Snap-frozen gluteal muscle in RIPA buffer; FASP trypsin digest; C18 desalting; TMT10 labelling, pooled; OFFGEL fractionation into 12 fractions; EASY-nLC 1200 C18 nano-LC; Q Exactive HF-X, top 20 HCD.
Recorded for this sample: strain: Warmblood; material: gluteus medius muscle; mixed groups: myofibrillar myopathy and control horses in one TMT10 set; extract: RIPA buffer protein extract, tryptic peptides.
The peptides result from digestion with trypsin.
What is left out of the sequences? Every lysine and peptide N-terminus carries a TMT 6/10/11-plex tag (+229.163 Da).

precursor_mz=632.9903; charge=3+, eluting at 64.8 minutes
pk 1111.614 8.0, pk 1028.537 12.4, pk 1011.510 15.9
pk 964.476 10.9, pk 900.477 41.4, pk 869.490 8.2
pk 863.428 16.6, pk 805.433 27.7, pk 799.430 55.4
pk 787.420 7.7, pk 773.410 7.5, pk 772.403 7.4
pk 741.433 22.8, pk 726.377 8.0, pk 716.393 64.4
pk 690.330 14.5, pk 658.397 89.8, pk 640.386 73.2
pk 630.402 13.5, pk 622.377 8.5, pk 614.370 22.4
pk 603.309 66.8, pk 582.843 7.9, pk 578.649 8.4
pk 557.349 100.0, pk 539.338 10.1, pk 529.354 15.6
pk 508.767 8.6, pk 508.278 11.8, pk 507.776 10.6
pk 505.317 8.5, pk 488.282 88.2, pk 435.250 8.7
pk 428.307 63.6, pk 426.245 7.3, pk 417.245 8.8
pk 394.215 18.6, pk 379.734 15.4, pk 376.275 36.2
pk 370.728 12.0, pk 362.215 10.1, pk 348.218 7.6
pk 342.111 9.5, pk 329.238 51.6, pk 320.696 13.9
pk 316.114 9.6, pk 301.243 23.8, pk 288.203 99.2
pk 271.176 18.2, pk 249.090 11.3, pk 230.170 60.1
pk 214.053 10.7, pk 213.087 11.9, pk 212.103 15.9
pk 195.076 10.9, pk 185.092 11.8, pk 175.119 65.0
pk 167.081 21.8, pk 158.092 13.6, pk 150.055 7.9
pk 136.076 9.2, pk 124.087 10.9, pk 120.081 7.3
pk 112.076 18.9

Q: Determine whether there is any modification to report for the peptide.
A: Yes, the peptide is modified: oxidation on M5 and oxidation on M8.

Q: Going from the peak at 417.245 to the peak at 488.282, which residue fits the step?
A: Spacing 71.037 -> alanine (A), residue mass 71.037.

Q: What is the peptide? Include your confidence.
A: VVETM[+15.9949]QTM[+15.9949]LDAEIR (prob. 99%)

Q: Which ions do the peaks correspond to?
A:
y1-NH3 158.092
y1 175.119
tag ion 230.170
internal-TM[+15.9949] 249.090
y2-NH3 271.176
y2 288.203
a1 301.243
internal-DAE 316.114
b1 329.238
y3 417.245
b2 428.307
y4 488.282
a3 529.354
b3-H2O 539.338
b3 557.349
y5 603.309
a4 630.402
b4-H2O 640.386
b4 658.397
y6 716.393
b5-CH4SO 741.433
b5-H2O 787.420
y7-CH4SO 799.430
b5 805.433
y7 863.428
b6-CH4SO 869.490
y8-CH4SO 900.477
y8 964.476
y9-CH4SO 1028.537

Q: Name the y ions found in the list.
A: y1, y2, y3, y4, y5, y6, y7 and y8.

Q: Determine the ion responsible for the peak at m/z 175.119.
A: The ion at m/z 175.119 is y1, corresponding to the last residue (R), charge 1+.

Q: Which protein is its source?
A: Myosin-2 (MYH2, Q8MJV1), residues 1595 to 1608; it is shared, with other genes numbering 1.